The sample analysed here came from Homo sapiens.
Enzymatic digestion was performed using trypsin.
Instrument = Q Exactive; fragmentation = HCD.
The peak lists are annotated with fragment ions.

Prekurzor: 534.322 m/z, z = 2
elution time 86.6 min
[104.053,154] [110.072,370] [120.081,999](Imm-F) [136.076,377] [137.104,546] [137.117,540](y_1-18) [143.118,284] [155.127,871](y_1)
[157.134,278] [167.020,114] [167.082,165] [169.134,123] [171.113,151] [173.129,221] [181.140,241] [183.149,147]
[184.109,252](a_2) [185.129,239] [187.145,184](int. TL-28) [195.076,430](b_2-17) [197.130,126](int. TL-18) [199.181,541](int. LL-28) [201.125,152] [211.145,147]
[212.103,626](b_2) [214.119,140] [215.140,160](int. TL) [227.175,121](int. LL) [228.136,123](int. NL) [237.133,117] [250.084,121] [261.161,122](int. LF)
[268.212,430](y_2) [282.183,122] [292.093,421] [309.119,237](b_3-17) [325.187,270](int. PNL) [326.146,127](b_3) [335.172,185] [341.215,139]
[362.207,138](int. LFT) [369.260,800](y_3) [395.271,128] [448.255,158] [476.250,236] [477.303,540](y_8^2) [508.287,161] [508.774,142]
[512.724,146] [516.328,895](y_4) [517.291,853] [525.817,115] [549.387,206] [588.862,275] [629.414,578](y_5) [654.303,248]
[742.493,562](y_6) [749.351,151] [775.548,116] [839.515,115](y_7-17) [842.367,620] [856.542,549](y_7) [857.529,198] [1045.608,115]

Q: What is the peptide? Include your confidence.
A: NPNLLFTLK[Label:13C(6)15N(2)] (99%)

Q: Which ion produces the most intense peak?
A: m/z 120.081, ion Imm-F, the immonium ion of phenylalanine.

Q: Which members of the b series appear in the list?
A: b2 and b3.

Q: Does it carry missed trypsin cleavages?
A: No, none.

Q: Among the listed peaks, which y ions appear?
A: y1, y2, y3, y4, y5, y6, y7 and y8.